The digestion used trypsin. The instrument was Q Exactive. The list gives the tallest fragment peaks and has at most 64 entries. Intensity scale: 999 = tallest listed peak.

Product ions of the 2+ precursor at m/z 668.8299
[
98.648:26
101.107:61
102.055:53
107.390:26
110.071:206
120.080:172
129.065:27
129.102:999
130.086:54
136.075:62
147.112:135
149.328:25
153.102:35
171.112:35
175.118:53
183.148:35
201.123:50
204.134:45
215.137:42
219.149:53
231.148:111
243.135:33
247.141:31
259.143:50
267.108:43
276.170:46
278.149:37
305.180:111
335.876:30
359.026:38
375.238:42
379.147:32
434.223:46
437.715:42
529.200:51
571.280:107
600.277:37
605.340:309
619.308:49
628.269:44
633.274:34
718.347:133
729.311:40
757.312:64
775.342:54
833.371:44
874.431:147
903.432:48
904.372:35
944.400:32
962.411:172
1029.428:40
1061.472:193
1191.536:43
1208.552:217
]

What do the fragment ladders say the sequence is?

The precursor's neutral mass is 1335.645 Da, given m/z 668.8299 and charge 2+.

We read the y series from the C-terminus, starting from water plus a proton (19.018):
y1 147.112: +128.094 = K
y2 204.134: +57.022 = G
y3 305.180: +101.046 = T
y4 434.223: +129.043 = E
y5 571.280: +137.057 = H
y6 718.347: +147.067 = F
y7 833.371: +115.024 = D
y8 962.411: +129.040 = E
y10 1208.552: +246.141 = a gap consistent with F + V
From the final y ion to the whole peptide (MH+): 128.10 = K

Reading the b ions from the N-terminus, with a proton (1.007) as the start:
b2 276.170: +275.163 = a gap consistent with F + K
b3 375.238: +99.068 = V
b5 619.308: +244.070 = a gap consistent with D + E, or M(+15.99) + P
b7 903.432: +284.124 = a gap consistent with F + H

b 276.170 plus y 1208.552 differs from the neutral mass plus two protons by 147.06 = F

Matched to KFVEDFHETGK, 1335.646 Da calc.

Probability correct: 0.99
Fragment assignments:
- 101.107: a1+
- 102.055: immonium E
- 110.071: immonium H
- 120.080: immonium F
- 129.102: y1-H2O+
- 130.086: y1-NH3+
- 147.112: y1+
- 204.134: y2+
- 219.149: internal-FV-CO
- 247.141: internal-FV
- 259.143: b2-NH3+
- 267.108: internal-HE
- 276.170: b2+
- 305.180: y3+
- 375.238: b3+
- 434.223: y4+
- 529.200: internal-EDFH
- 571.280: y5+
- 619.308: b5+
- 718.347: y6+
- 833.371: y7+
- 903.432: b7+
- 944.400: y8-H2O+
- 962.411: y8+
- 1191.536: y10-NH3+
- 1208.552: y10+